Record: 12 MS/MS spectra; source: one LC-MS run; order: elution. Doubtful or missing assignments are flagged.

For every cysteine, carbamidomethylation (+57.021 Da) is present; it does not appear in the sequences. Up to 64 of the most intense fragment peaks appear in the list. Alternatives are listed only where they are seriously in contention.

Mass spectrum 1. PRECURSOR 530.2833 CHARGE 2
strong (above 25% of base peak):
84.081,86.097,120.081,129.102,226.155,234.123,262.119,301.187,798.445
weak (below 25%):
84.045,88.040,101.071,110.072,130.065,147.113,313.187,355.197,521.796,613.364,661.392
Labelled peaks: 147.113 [y1], 301.187 [y3], 613.364 [y6], 798.445 [y8], 262.119 [b2], 129.102 [y1-H2O], 234.123 [a2], 226.155 [int(PK)], 313.187 [int(SPK)], 84.045 [immonium Q-NH3], 84.081 [immonium K-NH3], 101.071 [immonium Q], 120.081 [immonium F]
Match: NFGQSPKPGK (probable)

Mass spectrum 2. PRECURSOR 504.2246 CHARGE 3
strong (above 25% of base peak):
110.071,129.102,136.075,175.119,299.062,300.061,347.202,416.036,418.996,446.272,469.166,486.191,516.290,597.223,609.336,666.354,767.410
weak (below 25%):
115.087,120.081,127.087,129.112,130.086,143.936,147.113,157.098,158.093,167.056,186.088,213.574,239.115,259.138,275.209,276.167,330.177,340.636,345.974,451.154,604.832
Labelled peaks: 175.119 [y1], 276.167 [y2], 347.202 [y3], 446.272 [y4], 609.336 [y5], 666.354 [y6], 767.410 [y7], 239.115 [b2], 469.166 [b4], 597.223 [b5], 158.093 [y1-NH3], 259.138 [y2-NH3], 330.177 [y3-NH3], 451.154 [b4-H2O], 110.071 [immonium H], 129.112 [immonium R], 136.075 [immonium Y]
Match: HTDDQM(ox)TGYVATR (secure)

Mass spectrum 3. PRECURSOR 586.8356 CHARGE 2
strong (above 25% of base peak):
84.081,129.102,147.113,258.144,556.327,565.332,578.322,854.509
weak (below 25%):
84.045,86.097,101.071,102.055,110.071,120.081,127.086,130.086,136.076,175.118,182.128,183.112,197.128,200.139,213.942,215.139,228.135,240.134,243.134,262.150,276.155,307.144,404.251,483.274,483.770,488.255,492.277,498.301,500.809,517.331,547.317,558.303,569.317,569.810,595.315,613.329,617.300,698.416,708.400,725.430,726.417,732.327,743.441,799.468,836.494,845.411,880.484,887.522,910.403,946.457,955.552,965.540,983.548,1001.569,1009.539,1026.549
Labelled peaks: nothing assigned
Match: none found

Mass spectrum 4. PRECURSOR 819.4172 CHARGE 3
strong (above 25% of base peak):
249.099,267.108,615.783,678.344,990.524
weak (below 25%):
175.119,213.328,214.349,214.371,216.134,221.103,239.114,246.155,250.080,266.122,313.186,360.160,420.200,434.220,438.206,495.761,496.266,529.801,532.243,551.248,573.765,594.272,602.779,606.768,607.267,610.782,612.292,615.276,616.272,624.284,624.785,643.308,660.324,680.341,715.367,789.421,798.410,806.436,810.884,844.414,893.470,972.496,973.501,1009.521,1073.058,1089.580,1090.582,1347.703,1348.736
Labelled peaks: nothing assigned
Match: no reliable match

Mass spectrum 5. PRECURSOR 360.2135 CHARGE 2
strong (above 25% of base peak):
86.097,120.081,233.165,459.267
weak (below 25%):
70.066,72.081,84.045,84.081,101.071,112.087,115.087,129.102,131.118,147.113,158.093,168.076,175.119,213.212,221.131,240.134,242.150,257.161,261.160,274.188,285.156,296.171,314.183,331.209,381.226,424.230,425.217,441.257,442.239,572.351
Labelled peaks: 175.119 [y1], 274.188 [y2], 459.267 [y5], 572.351 [y6], 261.160 [b2], 158.093 [y1-NH3], 257.161 [y2-NH3], 442.239 [y5-NH3], 233.165 [a2], 285.156 [int(GGAV)], 72.081 [immonium V], 86.097 [immonium L/I], 112.087 [immonium R-NH3], 120.081 [immonium F]
Match: FLGGAVR (favoured)

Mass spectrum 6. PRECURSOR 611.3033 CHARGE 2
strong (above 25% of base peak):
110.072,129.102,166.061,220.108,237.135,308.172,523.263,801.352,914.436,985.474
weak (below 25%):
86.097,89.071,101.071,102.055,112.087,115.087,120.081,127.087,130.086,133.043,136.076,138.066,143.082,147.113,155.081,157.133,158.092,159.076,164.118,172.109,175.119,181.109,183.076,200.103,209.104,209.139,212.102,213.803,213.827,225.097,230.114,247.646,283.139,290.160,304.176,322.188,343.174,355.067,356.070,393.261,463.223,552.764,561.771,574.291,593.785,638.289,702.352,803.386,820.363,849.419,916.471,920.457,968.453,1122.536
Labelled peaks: 175.119 [y1], 523.263 [y4], 638.289 [y5], 801.352 [y6], 914.436 [y7], 985.474 [y8], 1122.536 [y9], 561.771 [y9++], 237.135 [b2], 308.172 [b3], 158.092 [y1-NH3], 343.174 [y3-NH3], 968.453 [y8-NH3], 552.764 [y9-H2O++], 290.160 [b3-H2O], 209.139 [a2], 181.109 [int(HA-CO)], 209.104 [int(HA)], 322.188 [int(HAL)], 463.223 [int(ALYD)], 86.097 [immonium L/I], 110.072 [immonium H], 112.087 [immonium R-NH3], 136.076 [immonium Y]
Match: VHALYDYNAR (secure)

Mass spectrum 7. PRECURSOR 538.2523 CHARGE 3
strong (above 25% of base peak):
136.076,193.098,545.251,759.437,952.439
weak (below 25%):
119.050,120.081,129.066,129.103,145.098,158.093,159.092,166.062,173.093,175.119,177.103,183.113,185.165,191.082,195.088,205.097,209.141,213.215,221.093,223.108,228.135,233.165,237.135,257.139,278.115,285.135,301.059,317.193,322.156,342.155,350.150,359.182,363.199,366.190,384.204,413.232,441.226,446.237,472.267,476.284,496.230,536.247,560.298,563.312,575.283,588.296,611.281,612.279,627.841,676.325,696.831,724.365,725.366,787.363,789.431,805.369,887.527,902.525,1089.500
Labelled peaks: 175.119 [y1], 317.193 [y3], 446.237 [y4], 575.283 [y5], 676.325 [y6], 805.369 [y7], 952.439 [y8], 1089.500 [y9], 545.251 [y9++], 696.831 [y12++], 221.093 [b2], 278.115 [b3], 158.093 [y1-NH3], 787.363 [y7-H2O], 536.247 [y9-H2O++], 322.156 [b6-H2O++], 193.098 [a2], 177.103 [int(GF-CO)], 205.097 [int(GF)], 209.141 [int(VH-CO)], 237.135 [int(VH)], 257.139 [int(HF-CO)], 285.135 [int(HF)], 384.204 [int(FVH)], 441.226 [int(GFVH)], 120.081 [immonium F], 136.076 [immonium Y]
Match: GYGFVHFETEEAAR (secure)

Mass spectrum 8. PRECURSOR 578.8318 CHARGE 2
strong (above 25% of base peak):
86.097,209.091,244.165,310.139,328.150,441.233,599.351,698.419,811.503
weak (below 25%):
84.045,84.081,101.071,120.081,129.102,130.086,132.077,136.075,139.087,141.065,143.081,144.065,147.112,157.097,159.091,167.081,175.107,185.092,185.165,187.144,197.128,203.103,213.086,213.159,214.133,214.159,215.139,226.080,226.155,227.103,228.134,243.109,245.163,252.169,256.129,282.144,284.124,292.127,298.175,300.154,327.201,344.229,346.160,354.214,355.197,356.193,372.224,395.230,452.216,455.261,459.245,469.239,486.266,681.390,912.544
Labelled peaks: 147.112 [y1], 244.165 [y2], 372.224 [y3], 486.266 [b4], 129.102 [y1-H2O], 130.086 [y1-NH3], 226.155 [y2-H2O], 354.214 [y3-H2O], 355.197 [y3-NH3], 84.045 [immonium Q-NH3], 84.081 [immonium K-NH3], 86.097 [immonium L/I], 101.071 [immonium Q], 159.091 [immonium W]
Match: MLQIWLQPK (probable)

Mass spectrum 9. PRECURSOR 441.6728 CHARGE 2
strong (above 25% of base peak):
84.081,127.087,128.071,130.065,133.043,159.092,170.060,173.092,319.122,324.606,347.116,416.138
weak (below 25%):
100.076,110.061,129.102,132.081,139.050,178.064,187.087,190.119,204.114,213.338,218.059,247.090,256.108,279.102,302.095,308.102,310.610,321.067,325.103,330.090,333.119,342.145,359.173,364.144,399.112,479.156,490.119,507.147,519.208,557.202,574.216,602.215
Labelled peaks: 133.043 [immonium C(cam)]
Match: VCCGCAR (outside chance)

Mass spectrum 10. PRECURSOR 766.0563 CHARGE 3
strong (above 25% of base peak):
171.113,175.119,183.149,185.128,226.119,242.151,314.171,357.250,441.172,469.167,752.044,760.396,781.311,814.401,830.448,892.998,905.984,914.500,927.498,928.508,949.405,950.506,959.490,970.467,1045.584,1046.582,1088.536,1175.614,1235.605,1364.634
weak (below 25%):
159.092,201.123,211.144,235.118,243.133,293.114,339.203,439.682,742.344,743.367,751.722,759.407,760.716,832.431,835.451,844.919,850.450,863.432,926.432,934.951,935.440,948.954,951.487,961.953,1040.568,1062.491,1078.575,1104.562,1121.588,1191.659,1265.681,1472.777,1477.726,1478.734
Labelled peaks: nothing assigned
Match: unidentified

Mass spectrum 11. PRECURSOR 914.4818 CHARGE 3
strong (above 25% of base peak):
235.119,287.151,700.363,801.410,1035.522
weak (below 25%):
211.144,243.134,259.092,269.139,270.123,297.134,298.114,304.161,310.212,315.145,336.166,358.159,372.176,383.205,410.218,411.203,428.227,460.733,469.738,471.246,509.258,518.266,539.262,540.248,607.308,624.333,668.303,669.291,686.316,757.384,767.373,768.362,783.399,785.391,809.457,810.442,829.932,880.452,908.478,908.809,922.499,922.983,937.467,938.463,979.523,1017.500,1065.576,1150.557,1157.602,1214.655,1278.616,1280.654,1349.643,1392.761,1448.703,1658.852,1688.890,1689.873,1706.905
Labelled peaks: 304.161 [y2], 700.363 [y6], 801.410 [y7], 938.463 [y8], 469.738 [y8++], 1035.522 [y9], 518.266 [y9++], 1150.557 [y10], 1278.616 [y12], 1349.643 [y13], 1448.703 [y14], 1658.852 [y16], 829.932 [y16++], 922.499 [y18++], 1157.602 [y22++], 315.145 [b2], 428.227 [b3], 686.316 [b5], 785.391 [b6], 1392.761 [b12], 1706.905 [b16], 783.399 [y7-H2O], 460.733 [y8-H2O++], 1017.500 [y9-H2O], 509.258 [y9-H2O++], 297.134 [b2-H2O], 298.114 [b2-NH3], 410.218 [b3-H2O], 411.203 [b3-NH3], 539.262 [b4-H2O], 540.248 [b4-NH3], 668.303 [b5-H2O], 669.291 [b5-NH3], 767.373 [b6-H2O], 768.362 [b6-NH3], 880.452 [b7-H2O], 937.467 [b8-H2O], 1065.576 [b9-H2O], 1688.890 [b16-H2O], 1689.873 [b16-NH3], 287.151 [a2], 757.384 [a6], 908.478 [precursor-H2O+++], 908.809 [precursor-NH3+++], 211.144 [int(PL)], 235.119 [int(PH)], 243.134 [int(IE)], 259.092 [int(EE)], 310.212 [int(PLV)], 336.166 [int(PHT)], 358.159 [int(EEV)], 372.176 [int(IEE)], 471.246 [int(IEEV)]
Match: QWIEEVLGKPLVAGADPHTPLGEER (secure)

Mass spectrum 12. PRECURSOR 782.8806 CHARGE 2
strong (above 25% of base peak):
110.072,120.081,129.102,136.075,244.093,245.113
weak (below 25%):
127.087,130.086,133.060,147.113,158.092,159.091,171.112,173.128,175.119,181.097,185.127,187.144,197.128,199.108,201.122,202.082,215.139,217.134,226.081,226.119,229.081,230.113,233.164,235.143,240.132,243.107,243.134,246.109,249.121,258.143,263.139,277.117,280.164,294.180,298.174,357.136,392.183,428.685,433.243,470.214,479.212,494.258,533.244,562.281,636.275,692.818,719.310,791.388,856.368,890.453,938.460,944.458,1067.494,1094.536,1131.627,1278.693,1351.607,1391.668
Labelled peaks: nothing assigned
Match: unidentified

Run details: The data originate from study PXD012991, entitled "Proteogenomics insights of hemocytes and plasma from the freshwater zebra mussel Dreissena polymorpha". In terms of species, the sample is from Dreissena polymorpha. Digest: trypsin. Instrument: Q Exactive.